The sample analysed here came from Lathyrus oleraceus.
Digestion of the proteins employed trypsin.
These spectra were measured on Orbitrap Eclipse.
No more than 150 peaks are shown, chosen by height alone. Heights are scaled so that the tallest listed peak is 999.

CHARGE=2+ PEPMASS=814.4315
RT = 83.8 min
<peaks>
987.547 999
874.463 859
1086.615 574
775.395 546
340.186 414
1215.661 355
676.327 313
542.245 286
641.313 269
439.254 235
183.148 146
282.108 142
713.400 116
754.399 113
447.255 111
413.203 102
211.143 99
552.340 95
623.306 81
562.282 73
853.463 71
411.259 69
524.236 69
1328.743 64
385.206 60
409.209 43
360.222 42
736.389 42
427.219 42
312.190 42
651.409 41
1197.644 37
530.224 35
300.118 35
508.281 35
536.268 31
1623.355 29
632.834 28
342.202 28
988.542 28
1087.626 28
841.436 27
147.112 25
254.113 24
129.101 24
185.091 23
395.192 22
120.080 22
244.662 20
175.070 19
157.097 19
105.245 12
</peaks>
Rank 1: DSPLEVIVVNDSGGVK (near certain, 99%)
Modified residues: none
Formula: C70H118N18O26
Theoretical neutral mass: 1626.8465 Da
Mass error: +1.2 ppm
Explained intensity: 94%
Backbone bonds with an ion: 12 of 15
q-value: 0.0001
Peak assignments: 147.112 -> y1, 360.222 -> y4, 447.255 -> y5, 562.282 -> y6, 676.327 -> y7, 775.395 -> y8, 874.463 -> y9, 987.547 -> y10, 1086.615 -> y11, 1215.661 -> y12, 1328.743 -> y13, 713.400 -> y14++, 300.118 -> b3, 413.203 -> b4, 542.245 -> b5, 641.313 -> b6, 754.399 -> b7, 853.463 -> b8, 129.101 -> y1-H2O, 1197.644 -> y12-H2O, 282.108 -> b3-H2O, 395.192 -> b4-H2O, 524.236 -> b5-H2O, 623.306 -> b6-H2O, 736.389 -> b7-H2O, 175.070 -> a2, 385.206 -> a4, 157.097 -> int GV, 183.148 -> int PL-CO, 185.091 -> int SP, 211.143 -> int PL, 340.186 -> int PLE, 342.202 -> int LEV, 427.219 -> int SPLE, 439.254 -> int PLEV, 552.340 -> int PLEVI, 651.409 -> int PLEVIV, 988.542 -> y10 iso1, 1087.626 -> y11 iso1